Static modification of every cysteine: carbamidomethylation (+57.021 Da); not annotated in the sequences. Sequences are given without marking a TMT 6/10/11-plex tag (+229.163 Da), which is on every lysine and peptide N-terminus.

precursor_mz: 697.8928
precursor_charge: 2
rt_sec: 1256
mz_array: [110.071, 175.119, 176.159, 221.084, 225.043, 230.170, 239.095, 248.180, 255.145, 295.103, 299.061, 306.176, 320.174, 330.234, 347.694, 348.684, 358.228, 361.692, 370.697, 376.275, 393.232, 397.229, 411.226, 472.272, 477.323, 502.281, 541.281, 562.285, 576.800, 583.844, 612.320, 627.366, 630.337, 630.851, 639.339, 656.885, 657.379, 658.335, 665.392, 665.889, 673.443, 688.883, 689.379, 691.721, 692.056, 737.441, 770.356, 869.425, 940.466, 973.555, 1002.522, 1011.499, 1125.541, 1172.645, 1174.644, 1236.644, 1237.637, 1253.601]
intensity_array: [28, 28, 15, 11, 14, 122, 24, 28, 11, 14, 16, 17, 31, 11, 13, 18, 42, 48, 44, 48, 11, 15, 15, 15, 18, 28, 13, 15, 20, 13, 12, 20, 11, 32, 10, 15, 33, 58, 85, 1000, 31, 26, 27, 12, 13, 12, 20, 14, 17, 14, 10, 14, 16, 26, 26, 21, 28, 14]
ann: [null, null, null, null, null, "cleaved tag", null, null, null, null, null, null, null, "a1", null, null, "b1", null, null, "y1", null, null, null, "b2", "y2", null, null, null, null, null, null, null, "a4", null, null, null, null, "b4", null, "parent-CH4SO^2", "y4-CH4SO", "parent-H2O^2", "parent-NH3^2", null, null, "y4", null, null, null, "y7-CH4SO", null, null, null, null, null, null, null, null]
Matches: {"QNADM[Oxidation]LTK": "90%"}
Formula: C53[13C]8H105N13[15N]2O19S; Bond coverage: 5 of 7; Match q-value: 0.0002; Species: Oceanidesulfovibrio marinus; Precursor neutral mass: 1393.771 Da; Stretches of unproven order: A3-D4, M5-L6

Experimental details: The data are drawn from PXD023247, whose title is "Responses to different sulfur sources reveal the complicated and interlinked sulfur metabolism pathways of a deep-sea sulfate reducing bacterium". The sample originates from Oceanidesulfovibrio marinus. The sample: run type: fraction series; strain: CS1; material: cells. enzyme=trypsin. Fragment spectra were generated by HCD and measured on Q Exactive Plus.